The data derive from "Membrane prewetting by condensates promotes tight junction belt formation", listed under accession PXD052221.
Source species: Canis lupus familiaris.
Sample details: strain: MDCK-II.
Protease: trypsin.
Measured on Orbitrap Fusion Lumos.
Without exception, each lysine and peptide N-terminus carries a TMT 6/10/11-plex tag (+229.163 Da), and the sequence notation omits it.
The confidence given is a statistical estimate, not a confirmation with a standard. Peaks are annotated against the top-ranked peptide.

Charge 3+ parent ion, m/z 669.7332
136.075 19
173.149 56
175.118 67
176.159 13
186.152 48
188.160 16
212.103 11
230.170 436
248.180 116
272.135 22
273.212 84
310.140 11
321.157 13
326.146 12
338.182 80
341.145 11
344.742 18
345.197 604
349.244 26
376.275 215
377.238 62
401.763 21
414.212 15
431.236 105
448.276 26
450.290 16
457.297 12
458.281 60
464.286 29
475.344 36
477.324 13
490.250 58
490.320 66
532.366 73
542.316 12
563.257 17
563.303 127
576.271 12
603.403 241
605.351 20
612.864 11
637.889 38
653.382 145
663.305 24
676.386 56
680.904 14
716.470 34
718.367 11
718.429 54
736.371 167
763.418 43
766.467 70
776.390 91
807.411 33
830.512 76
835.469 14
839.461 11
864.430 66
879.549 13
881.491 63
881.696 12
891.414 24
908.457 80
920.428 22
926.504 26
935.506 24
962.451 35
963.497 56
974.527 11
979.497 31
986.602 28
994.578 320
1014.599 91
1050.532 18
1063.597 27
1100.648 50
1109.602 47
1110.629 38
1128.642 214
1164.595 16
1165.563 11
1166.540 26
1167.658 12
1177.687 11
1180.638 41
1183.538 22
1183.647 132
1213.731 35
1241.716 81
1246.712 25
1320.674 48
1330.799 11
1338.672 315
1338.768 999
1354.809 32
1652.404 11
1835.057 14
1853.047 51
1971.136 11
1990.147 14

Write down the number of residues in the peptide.
Number of residues: 11.

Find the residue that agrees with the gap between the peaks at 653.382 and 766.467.
The observed gap, 113.085, agrees with the residue mass of leucine or isoleucine (L/I), 113.084.

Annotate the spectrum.
376.275 [y1 +K], 490.320 [y2 +N], 653.382 [y3 +Y], 766.467 [y4 +I], 879.549 [y5 +I], 1177.687 [y8 +PSN], 716.470 [b2 +KE], 830.512 [b3 +N], 464.286 [b4 2+ +P], 1014.599 [b5 +S], 1128.642 [b6 +N], 1241.716 [b7 +I], 1354.809 [b8 +I], 1063.597 [y7-NH3], 1110.629 [b6-H2O], 986.602 [a5], 1100.648 [a6], 1213.731 [a7], 136.075 [immonium Y], 230.170 [intact tag]

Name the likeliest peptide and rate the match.
KENPSNIIYNK (very strong)